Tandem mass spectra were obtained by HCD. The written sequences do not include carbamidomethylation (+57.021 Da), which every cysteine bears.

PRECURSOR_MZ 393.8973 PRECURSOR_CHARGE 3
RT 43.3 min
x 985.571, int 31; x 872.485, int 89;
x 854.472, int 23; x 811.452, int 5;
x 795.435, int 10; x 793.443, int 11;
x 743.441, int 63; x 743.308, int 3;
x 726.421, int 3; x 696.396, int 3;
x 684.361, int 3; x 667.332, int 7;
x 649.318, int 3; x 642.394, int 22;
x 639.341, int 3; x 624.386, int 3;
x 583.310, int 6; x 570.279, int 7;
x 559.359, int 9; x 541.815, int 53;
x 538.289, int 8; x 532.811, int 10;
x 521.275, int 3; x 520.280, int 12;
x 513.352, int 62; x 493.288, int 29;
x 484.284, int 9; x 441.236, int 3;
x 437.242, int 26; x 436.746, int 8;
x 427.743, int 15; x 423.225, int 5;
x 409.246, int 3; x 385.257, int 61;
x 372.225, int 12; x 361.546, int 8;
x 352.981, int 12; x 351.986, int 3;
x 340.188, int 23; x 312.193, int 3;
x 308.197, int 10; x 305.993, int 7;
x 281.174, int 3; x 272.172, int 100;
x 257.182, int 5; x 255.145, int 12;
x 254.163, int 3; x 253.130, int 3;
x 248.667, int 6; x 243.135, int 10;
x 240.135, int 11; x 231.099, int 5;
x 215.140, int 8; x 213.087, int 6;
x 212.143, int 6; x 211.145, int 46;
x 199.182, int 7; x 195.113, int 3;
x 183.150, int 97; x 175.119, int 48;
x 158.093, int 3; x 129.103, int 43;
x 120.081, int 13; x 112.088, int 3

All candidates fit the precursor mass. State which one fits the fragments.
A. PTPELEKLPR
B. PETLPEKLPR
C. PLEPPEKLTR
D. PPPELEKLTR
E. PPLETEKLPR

Best fit: E
Ion types: b and y; matched: 10 for A, 11 for B, 7 for C, 5 for D and 18 for E.

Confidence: near certain, 99%
Marked peaks: y2 = 272.172 | internal PL-CO = 183.150 | y7 = 872.485 | y6 = 743.441 | y4 = 513.352 | y3 = 385.257 | y9++ = 541.815 | y1 = 175.119 | internal PL = 211.145 | y8 = 985.571 | y8++ = 493.288 | b4 = 437.242 | internal PLE = 340.188 | y7-H2O = 854.472 | y5 = 642.394 | y7-H2O++ = 427.743 | b5-H2O = 520.280 | y2-NH3 = 255.145 | y6++ = 372.225 | y9-H2O++ = 532.811 | b3 = 308.197 | internal LE = 243.135 | y8-H2O++ = 484.284 | internal LE-CO = 215.140 | y9+++ = 361.546 | y7++ = 436.746 | b5 = 538.289 | internal PLETE = 570.279 | b6 = 667.332 | y4-NH3++ = 248.667 | internal ET-H2O = 213.087 | internal ET = 231.099 | y4++ = 257.182 | y5-H2O = 624.386 | b2 = 195.113 | y2-H2O = 254.163 | b6-H2O = 649.318 | y6-NH3 = 726.421 | a4 = 409.246 | a6 = 639.341 | internal PLET = 441.236 | y1-NH3 = 158.093 | imm(R-NH3) = 112.088